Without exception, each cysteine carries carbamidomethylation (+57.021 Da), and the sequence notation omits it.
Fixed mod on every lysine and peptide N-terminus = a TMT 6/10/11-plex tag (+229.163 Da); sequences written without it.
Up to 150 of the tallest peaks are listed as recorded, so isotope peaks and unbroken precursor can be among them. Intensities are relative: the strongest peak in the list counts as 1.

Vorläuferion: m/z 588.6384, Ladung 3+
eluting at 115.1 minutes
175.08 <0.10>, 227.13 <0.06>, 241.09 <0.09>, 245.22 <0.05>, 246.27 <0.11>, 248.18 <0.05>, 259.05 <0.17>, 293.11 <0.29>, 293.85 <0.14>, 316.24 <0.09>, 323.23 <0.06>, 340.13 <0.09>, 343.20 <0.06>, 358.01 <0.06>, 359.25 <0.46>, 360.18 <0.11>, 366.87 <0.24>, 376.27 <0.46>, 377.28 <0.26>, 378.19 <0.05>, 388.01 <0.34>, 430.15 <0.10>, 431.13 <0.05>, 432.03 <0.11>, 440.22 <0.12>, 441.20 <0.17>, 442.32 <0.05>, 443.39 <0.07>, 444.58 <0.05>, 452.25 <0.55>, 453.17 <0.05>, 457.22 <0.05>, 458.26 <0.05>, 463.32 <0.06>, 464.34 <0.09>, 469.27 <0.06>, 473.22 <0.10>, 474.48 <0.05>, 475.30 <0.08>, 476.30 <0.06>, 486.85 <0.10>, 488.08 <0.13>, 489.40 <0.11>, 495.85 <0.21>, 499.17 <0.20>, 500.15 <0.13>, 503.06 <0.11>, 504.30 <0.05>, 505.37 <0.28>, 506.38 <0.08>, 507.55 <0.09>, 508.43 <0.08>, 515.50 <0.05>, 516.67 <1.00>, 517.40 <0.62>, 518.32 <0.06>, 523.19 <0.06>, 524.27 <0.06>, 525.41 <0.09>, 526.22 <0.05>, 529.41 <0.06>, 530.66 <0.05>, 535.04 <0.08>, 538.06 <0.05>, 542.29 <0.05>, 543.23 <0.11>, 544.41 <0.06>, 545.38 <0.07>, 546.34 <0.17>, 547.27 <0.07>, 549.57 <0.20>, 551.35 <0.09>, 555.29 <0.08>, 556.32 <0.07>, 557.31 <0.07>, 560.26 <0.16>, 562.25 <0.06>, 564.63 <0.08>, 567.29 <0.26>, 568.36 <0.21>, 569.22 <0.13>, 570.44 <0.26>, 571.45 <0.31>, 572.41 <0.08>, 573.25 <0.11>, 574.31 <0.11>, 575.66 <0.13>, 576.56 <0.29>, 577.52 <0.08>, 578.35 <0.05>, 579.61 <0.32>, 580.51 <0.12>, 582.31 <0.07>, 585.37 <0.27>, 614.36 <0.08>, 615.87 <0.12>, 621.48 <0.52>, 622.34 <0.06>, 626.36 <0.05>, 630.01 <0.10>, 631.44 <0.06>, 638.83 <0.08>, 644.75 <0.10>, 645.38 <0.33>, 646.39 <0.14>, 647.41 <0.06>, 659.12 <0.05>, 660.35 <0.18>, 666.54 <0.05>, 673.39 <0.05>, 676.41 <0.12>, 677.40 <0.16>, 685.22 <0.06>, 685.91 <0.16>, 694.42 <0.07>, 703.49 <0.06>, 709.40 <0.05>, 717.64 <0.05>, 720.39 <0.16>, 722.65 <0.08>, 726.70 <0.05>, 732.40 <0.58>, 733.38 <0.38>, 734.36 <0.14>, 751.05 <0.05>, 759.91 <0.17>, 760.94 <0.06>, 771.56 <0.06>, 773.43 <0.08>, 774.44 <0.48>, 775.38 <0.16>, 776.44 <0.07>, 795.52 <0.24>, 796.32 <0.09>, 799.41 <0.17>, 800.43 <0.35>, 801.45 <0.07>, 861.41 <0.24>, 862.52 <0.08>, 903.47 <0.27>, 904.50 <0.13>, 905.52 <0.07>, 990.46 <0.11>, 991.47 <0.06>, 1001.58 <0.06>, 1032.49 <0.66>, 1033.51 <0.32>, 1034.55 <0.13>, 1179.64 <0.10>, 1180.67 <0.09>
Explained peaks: y1 +R = 175.08; y2 +A = 246.27; y3 +L = 359.25; y5 +PE = 585.37; y6 +F = 732.40; y6++ = 366.87; y7 +E = 861.41; y8 +E = 990.46; y8++ = 495.85; y9++ +E = 560.26; b3 +TTN = 546.34; b4 +V = 645.38; b5 +E = 774.44; b6 +E = 903.47; b6++ = 452.25; b7 +E = 1032.49; b7++ = 516.67; b8 +F = 1179.64; b9++ +P = 638.83; b11++ +EL = 759.91; b12++ +A = 795.52; y5-H2O = 567.29; b9-H2O++ = 630.01; y3 iso1 = 360.18; b3 iso1 = 547.27; b4 iso1 = 646.39; b5 iso1 = 775.38; y7 iso1 = 862.52; b6 iso1 = 904.50; y8 iso1 = 991.47; b7 iso1 = 1033.51; b8 iso1 = 1180.67
Candidate sequences:
#1 TTNVEEEFPELAR, confident, 99%
Theoretical neutral mass: 1762.8940 Da | Error: -0.4 ppm | Share of listed intensity explained: 37% | Protein's organism: Homo sapiens | Neutral mass: 1762.893 Da | Residues the ladder does not order: T1-N3

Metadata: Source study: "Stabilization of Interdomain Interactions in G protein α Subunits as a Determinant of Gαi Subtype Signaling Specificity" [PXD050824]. The sample analysed here came from Homo sapiens. Proximity-labeling proteomics compared the interaction partners of the closely related G protein subunits Gαi1 and Gαi2 to explain why Gαi1 engages targets such as PDZ-RhoGEF more strongly. Labeled proteins were digested on bead, multiplexed with TMT 11-plex and fractionated, so each run mixes all conditions. The peptides result from digestion with trypsin. Spectra from Orbitrap Fusion, fragmentation method CID. Fragments were measured at unit resolution, so match them within 0.5 m/z.